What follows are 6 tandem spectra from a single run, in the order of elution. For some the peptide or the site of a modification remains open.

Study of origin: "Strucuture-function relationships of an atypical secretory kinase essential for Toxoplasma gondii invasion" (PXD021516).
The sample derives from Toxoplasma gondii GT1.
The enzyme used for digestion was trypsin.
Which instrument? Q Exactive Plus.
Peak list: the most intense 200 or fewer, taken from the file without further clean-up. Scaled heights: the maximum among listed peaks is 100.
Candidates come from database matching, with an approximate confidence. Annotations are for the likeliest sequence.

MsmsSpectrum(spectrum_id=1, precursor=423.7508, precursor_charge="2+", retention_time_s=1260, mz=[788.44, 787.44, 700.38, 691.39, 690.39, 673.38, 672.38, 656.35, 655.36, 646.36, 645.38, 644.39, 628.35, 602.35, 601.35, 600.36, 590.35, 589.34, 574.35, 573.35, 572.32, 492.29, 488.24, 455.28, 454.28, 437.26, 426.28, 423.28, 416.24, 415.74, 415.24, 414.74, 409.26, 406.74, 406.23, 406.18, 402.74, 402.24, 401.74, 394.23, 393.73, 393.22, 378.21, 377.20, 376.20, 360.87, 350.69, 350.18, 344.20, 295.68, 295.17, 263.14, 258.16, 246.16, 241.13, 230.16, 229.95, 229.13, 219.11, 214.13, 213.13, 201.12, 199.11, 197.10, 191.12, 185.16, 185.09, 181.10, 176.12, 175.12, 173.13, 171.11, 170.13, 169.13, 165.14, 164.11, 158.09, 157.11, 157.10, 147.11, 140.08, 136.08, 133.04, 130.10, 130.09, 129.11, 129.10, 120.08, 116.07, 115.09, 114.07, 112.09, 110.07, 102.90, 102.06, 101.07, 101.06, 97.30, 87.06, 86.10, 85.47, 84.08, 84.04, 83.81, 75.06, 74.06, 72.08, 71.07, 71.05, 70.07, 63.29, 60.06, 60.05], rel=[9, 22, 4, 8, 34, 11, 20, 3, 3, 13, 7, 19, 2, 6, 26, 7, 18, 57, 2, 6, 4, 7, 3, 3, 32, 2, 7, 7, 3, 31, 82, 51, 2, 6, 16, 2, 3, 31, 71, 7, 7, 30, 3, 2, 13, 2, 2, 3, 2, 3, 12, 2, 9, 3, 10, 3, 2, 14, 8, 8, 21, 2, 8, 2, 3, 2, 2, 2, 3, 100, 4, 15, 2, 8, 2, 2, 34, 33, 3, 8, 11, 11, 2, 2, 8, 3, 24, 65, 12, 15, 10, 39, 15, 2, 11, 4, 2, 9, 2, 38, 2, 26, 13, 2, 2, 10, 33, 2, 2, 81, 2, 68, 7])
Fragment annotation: 175.12 (y1), 415.24 (precursor-NH3^2), 70.07 (immonium P), 120.08 (immonium F), 589.34 (y5), 414.74 (precursor-H2O^2), 112.09 (immonium R-NH3), 158.09 (y1-NH3), 690.39 (y6), 157.11 (y1-H2O), 72.08 (immonium V), 454.28 (b4), 415.74 (precursor-NH3^2 isotope), 393.22 (y3), 601.35 (b5), 672.38 (b6), 644.39 (a6), 590.35 (y5 isotope), 171.11 (int. TP-CO), 229.13 (y2-NH3), 376.20 (y3-NH3), 295.17 (y5^2), 673.38 (b6 isotope), 241.13 (b2-NH3), 74.06 (immonium T), 258.16 (b2), 691.39 (y6 isotope), 219.11 (int. FA), 199.11 (int. TP), 426.28 (a4), 492.29 (y4), 394.23 (y3 isotope), 573.35 (a5), 602.35 (b5 isotope), 572.32 (y5-NH3), 129.11 (a1), 176.12 (y1 isotope), 246.16 (y2), 191.12 (int. FA-CO), 455.28 (b4 isotope), 295.68 (y5^2 isotope), 416.24 (precursor-NH3^2 2nd isotope), 230.16 (a2), 71.07 (immonium P isotope), 181.10 (int. TP-H2O), 574.35 (a5 isotope), 377.20 (y3-NH3 isotope), 344.20 (int. PVF)
Interpretation: RTPVFAR 99%
Theoretical neutral mass: 845.4872 Da | Observed mass: 845.487 Da

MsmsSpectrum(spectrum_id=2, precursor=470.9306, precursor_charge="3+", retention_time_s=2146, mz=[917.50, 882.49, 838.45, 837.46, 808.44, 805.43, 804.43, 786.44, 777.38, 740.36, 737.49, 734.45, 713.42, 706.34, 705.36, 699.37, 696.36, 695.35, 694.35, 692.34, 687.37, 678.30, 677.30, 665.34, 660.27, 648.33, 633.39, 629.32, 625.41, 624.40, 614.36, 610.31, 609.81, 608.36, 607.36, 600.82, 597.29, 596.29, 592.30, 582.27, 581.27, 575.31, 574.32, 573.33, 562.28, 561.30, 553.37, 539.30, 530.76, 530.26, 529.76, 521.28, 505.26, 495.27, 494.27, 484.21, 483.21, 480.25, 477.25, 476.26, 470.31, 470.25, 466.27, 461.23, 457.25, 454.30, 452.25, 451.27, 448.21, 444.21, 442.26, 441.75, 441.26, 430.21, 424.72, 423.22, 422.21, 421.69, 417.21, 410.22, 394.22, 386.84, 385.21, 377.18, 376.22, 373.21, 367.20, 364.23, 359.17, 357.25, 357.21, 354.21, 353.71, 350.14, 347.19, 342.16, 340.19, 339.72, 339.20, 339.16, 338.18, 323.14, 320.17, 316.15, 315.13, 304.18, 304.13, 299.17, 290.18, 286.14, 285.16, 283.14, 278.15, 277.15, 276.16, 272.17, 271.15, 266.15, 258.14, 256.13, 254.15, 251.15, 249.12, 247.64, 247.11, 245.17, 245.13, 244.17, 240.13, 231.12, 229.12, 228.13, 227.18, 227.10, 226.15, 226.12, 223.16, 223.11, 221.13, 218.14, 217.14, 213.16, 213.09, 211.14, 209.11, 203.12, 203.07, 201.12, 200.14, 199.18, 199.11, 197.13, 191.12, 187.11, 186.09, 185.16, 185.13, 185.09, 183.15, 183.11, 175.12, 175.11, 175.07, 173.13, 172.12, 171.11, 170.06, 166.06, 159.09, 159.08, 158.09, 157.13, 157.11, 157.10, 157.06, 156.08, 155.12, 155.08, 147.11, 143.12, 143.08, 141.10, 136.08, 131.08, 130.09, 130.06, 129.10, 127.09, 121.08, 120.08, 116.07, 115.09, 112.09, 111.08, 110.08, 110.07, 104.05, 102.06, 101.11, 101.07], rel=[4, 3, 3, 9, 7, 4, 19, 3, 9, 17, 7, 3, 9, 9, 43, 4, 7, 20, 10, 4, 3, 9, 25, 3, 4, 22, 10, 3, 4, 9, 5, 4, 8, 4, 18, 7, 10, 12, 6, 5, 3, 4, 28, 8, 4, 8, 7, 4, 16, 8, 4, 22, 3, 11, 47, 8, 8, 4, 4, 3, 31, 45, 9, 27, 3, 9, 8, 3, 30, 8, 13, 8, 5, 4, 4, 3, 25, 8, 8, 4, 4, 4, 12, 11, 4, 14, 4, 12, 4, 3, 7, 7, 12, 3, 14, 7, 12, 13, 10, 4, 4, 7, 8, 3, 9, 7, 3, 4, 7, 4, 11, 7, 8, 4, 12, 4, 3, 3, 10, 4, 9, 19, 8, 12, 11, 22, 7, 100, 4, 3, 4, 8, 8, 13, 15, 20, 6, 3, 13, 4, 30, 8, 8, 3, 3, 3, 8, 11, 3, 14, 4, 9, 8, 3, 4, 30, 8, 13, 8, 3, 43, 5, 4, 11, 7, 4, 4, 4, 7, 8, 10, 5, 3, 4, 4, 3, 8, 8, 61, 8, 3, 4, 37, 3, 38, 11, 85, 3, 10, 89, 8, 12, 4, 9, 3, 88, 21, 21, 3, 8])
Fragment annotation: 110.07 (immonium H), 129.10 (y1-H2O), 147.11 (y1), 494.27 (b4), 705.36 (y6), 130.09 (y1-NH3), 574.32 (y5), 461.23 (y4), 104.05 (immonium M), 102.06 (immonium E), 226.12 (b2-H2O), 804.43 (y7), 607.36 (b5), 347.19 (y3), 227.10 (b2-NH3), 353.71 (b6^2), 364.23 (int. LHL), 276.16 (y2), 247.64 (b4^2), 340.19 (b3-NH3), 495.27 (b4 isotope), 258.14 (y2-H2O), 339.20 (b3-H2O), 315.13 (int. NAE), 111.08 (immonium H isotope), 466.27 (a4), 837.46 (b7), 444.21 (y4-NH3), 304.18 (b5^2), 354.21 (b6^2 isotope), 357.21 (b3), 299.17 (int. INA), 805.43 (y7 isotope), 359.17 (int. MIN), 608.36 (b5 isotope), 430.21 (int. MINA), 101.11 (immonium K), 476.26 (b4-H2O), 838.45 (b7 isotope)
Interpretation: DKLHLVMINAEK 99%
Theoretical neutral mass: 1409.7701 Da | Observed mass: 1409.770 Da
Probably co-isolated: HANVVLESLASDR [z=3] - 175.12 (y1), 323.14 (b3), 377.18 (y3), 422.21 (b4), 448.21 (y4), 521.28 (b5), 561.30 (y5), 648.33 (y6), 777.38 (y7)

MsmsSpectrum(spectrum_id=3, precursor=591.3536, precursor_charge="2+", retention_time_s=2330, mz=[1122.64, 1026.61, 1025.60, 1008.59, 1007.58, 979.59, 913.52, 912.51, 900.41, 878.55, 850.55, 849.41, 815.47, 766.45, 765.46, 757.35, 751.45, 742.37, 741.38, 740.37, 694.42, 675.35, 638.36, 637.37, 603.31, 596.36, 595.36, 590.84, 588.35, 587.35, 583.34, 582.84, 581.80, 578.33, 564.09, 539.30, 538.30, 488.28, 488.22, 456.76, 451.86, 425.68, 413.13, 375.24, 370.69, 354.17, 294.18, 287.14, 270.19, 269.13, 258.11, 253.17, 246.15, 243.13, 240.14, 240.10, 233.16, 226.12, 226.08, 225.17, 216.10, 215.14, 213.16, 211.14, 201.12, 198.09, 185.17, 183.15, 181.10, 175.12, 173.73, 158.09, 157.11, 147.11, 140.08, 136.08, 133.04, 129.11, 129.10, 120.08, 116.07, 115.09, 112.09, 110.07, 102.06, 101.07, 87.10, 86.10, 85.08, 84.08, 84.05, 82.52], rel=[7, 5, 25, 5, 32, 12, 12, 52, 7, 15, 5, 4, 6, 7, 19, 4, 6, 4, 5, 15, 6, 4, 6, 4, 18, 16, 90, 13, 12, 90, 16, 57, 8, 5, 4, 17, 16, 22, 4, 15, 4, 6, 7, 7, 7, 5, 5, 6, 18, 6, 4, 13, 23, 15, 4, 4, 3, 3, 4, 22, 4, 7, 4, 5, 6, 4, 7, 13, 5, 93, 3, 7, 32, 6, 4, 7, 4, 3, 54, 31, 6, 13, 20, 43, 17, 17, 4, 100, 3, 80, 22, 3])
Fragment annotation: 86.10 (immonium L/I), 175.12 (y1), 595.36 (b5), 587.35 (y5), 582.84 (precursor-NH3^2), 912.51 (y8), 157.11 (y1-H2O), 1007.58 (b9), 1025.60 (y9), 488.28 (y4), 84.05 (immonium E-H2O), 112.09 (immonium R-NH3), 765.46 (b7), 270.19 (b2), 102.06 (immonium E), 583.34 (precursor-NH3^2 isotope), 596.36 (b5 isotope), 456.76 (y8^2), 243.13 (int. LE), 878.55 (b8), 183.15 (int. LP-CO), 253.17 (b2-NH3), 913.52 (y8 isotope), 588.35 (y5 isotope), 979.59 (a9), 215.14 (int. LE-CO), 158.09 (y1-NH3), 287.14 (y2-NH3), 815.47 (y7), 694.42 (b6), 1008.59 (b9 isotope), 1026.61 (y9 isotope), 578.33 (b5-NH3), 294.18 (y5^2), 850.55 (a8), 211.14 (int. LP), 87.10 (immonium L/I isotope), 129.11 (a1)
Interpretation: RLPLDVALER 99%
Theoretical neutral mass: 1180.6928 Da | Observed mass: 1180.693 Da

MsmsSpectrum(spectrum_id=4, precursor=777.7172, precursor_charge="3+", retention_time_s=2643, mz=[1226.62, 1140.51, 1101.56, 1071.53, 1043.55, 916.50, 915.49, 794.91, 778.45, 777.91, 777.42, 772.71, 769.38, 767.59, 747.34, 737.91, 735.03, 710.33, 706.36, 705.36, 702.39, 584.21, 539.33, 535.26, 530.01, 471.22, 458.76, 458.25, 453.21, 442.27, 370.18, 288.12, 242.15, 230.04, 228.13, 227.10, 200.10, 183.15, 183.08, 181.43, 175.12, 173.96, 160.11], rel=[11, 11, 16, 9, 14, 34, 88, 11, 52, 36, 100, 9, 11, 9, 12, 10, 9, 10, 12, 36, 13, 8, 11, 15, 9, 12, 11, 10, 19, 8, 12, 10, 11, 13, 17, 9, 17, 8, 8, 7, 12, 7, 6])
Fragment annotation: 915.49 (y9), 705.36 (y7), 916.50 (y9 isotope), 228.13 (int. GIG), 200.10 (b2), 1101.56 (y11), 535.26 (y5), 706.36 (y7 isotope), 471.22 (int. PSNAT), 458.25 (y9^2), 288.12 (int. TGE), 183.08 (b2-NH3)
Interpretation: AQPSNATPGFSATGEPLGIGEMAK 60%
Observed mass: 2330.130 Da

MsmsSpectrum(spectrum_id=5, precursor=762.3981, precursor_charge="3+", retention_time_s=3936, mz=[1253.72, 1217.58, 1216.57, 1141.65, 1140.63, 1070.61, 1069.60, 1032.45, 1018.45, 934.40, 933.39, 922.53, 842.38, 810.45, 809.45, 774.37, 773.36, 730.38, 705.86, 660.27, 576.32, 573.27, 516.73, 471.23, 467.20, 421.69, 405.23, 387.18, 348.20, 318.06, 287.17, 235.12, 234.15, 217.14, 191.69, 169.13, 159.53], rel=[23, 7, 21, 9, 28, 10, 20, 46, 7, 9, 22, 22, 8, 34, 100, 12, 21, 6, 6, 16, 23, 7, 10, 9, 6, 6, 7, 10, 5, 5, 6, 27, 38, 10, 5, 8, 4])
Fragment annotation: 809.45 (y7), 1032.45 (b9), 234.15 (y2), 810.45 (y7 isotope), 1140.63 (y10), 235.12 (int. PH), 1253.72 (y11), 922.53 (y8), 933.39 (b8), 773.36 (b7), 1216.57 (b11), 1069.60 (y9), 660.27 (b6), 774.37 (b7 isotope), 516.73 (b9^2), 387.18 (b7^2), 1070.61 (y9 isotope), 934.40 (b8 isotope), 405.23 (y7^2), 1217.58 (b11 isotope), 573.27 (b10^2), 467.20 (b8^2), 348.20 (int. LPH)
Interpretation: KAC(cam)GDQLC(cam)VLAFLPHILDSK 90%
Theoretical neutral mass: 2284.1708 Da | Observed mass: 2284.172 Da

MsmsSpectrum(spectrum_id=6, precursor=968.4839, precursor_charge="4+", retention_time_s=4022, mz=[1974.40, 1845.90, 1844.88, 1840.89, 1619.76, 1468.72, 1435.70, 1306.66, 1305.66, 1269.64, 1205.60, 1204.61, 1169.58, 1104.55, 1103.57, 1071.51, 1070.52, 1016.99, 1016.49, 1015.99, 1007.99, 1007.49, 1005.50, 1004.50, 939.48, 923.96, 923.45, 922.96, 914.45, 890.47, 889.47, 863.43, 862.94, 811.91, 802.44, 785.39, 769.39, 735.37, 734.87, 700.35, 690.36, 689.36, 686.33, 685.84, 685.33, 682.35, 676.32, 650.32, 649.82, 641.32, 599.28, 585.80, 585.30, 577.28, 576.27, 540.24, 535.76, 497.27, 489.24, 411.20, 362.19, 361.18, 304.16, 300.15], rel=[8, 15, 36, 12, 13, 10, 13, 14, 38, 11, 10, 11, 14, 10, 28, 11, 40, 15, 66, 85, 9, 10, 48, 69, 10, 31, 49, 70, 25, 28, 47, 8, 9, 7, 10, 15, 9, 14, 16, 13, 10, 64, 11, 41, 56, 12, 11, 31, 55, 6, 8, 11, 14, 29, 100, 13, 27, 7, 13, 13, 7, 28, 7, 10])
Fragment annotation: 576.27 (y5), 1015.99 (y18^2), 922.96 (y17^2), 1004.50 (y9), 1016.49 (y18^2 isotope), 689.36 (y6), 685.33 (b13^2), 649.82 (b12^2), 1005.50 (y9 isotope), 889.47 (y8), 685.84 (b13^2 isotope), 1070.52 (b10), 1305.66 (y12), 1844.88 (y17), 650.32 (b12^2 isotope), 577.28 (y5 isotope), 361.18 (y3), 1103.57 (y10), 535.76 (b10^2), 914.45 (y17-NH3^2), 734.87 (b14^2), 785.39 (b15^2), 1016.99 (y18^2 2nd isotope), 735.37 (b14^2 isotope), 1169.58 (b11), 585.30 (b11^2), 1306.66 (y12 isotope), 540.24 (int. PQNAE), 700.35 (b6), 1619.76 (y15), 489.24 (y4), 411.20 (int. PQNA), 682.35 (b6-H2O), 676.32 (b13-H2O^2), 1204.61 (y11), 585.80 (b11^2 isotope), 1071.51 (b10 isotope), 802.44 (y7), 939.48 (b9), 300.15 (int. VEA), 690.36 (y6 isotope), 1468.72 (b14), 1007.49 (y18-NH3^2), 1007.99 (y18-NH3^2 isotope), 599.28 (int. PAAMVE), 811.91 (b16-H2O^2), 304.16 (y2), 362.19 (y3 isotope)
Interpretation: EEALKEPAAMVEAVTATVWPQNAETTVDSLLSQGER 99%
Theoretical neutral mass: 3869.8993 Da | Observed mass: 3869.906 Da